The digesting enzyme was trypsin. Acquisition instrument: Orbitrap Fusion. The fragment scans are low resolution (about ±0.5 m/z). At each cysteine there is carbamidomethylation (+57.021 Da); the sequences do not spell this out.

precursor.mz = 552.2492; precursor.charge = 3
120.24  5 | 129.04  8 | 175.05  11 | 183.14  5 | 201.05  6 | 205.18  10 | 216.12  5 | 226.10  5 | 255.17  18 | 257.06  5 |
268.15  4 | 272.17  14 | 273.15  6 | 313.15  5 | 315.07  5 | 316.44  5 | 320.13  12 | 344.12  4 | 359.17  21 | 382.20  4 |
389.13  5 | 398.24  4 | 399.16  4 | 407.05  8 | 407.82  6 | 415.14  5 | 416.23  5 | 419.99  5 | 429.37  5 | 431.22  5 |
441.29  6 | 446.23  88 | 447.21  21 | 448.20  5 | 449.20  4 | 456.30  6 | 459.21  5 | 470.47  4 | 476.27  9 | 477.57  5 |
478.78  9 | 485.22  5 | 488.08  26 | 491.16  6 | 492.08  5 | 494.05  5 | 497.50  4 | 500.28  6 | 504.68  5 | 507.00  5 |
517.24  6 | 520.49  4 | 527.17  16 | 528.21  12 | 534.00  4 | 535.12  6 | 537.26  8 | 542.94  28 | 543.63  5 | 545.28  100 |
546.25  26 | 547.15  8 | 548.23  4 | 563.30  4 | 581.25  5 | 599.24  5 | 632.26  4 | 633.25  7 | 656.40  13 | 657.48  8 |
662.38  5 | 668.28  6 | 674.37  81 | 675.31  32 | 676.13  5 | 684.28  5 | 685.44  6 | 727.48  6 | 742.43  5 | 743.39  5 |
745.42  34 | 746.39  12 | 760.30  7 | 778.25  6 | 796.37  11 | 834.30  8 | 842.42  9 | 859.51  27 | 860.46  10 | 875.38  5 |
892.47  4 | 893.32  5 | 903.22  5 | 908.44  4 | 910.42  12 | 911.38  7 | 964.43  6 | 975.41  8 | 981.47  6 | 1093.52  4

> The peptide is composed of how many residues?
16 residues in total.

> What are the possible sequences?
FGDSSSSQNAEVSSPR - 99%

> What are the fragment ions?
y1 175.05, b2 205.18, y2-NH3 255.17, y2 272.17, b3 320.13, y3 359.17, b4-H2O 389.13, b4 407.05, y4 446.23, y4+i 447.21, b5-H2O 476.27, y5 545.28, y5+i 546.25, y6-H2O 656.40, y6 674.37, y6+i 675.31, y7 745.42, y7+i 746.39, b8 796.37, y8-NH3 842.42, y8 859.51, y8+i 860.46, b9 910.42, b9+i 911.38, b10 981.47